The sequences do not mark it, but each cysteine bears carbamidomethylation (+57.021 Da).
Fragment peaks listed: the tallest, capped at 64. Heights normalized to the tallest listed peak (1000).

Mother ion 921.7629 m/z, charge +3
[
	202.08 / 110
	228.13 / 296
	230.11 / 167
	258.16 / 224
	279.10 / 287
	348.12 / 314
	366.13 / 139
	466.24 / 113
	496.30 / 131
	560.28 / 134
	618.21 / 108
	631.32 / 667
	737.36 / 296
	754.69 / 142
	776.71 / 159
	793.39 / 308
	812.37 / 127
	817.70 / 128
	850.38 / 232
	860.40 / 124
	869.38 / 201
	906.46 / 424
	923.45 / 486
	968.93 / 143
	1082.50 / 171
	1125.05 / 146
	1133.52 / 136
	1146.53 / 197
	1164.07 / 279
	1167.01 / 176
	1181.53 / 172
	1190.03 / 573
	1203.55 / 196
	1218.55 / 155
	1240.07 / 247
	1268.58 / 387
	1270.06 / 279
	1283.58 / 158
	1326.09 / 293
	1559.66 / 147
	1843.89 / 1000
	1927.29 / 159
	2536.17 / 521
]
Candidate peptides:
#1 INGAVGNYNAHLSAYPEVDW[+31.9898]EANAR (confidence 35%)
Precursor neutral mass: 2762.267 Da
Interpreted peaks: y5 = 560.28, y10 = 1218.55, y22²⁺ = 1240.07, y23 +G = 2536.17, y23²⁺ = 1268.58, b2 +IN = 228.13, b21²⁺ = 1167.01

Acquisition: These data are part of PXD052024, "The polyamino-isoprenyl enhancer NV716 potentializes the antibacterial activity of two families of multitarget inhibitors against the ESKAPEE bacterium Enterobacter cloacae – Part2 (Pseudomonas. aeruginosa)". Material from Pseudomonas aeruginosa BWHPSA046 was analysed. The proteins had been digested by trypsin. The experiment used Q Exactive Plus as its mass spectrometer. Where isotope peaks gave a fragment's charge, it was converted to its singly charged m/z.